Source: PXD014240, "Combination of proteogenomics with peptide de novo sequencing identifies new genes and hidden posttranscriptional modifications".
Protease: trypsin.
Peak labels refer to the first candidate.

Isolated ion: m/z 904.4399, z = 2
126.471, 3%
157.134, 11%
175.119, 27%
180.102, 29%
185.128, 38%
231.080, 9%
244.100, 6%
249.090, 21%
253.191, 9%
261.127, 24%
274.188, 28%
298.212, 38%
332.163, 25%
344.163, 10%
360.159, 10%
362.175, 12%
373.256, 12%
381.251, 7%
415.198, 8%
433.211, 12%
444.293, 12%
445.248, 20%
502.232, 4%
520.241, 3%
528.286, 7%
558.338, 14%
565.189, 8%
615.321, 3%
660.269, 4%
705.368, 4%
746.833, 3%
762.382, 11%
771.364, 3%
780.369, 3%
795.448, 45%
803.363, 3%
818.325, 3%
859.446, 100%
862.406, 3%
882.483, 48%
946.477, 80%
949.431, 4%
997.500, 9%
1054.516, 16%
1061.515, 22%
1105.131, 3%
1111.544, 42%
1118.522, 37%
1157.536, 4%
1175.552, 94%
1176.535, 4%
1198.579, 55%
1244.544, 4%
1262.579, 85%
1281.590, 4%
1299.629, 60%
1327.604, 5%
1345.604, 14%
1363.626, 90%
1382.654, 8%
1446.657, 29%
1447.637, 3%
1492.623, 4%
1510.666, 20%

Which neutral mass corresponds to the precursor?
1806.865 Da = 2 × (m/z − 1.00728).

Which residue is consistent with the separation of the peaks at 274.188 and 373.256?
The gap equals 99.068 and corresponds to valine (V), which has a residue mass of 99.068.

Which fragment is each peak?
175.119 -> y1, 274.188 -> y2, 373.256 -> y3, 444.293 -> y4, 558.338 -> y5, 705.368 -> y6, 859.446 -> y8, 946.477 -> y9, 1061.515 -> y10, 1118.522 -> y11, 1175.552 -> y12, 1262.579 -> y13, 1363.626 -> y14, 1510.666 -> y15, 185.128 -> b2, 298.212 -> b3, 445.248 -> b4, 862.406 -> b9, 949.431 -> b10, 795.448 -> y8-CH4SO, 882.483 -> y9-CH4SO, 1111.544 -> y12-CH4SO, 1157.536 -> y12-H2O, 1198.579 -> y13-CH4SO, 1299.629 -> y14-CH4SO, 1345.604 -> y14-H2O, 1446.657 -> y15-CH4SO, 746.833 -> y15-H2O++, 381.251 -> b4-CH4SO, 528.286 -> b5-H2O, 615.321 -> b6-H2O, 157.134 -> a2, 231.080 -> int(M(+15.99)T-H2O), 249.090 -> int(M(+15.99)T), 261.127 -> int(IM(+15.99)), 332.163 -> int(AIM(+15.99)), 344.163 -> int(IM(+15.99)T-H2O), 362.175 -> int(IM(+15.99)T), 433.211 -> int(AIM(+15.99)T)

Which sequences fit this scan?
IAIM(+15.99)TSGGDSPGM(+15.99)NAVVR
Match confidence: very high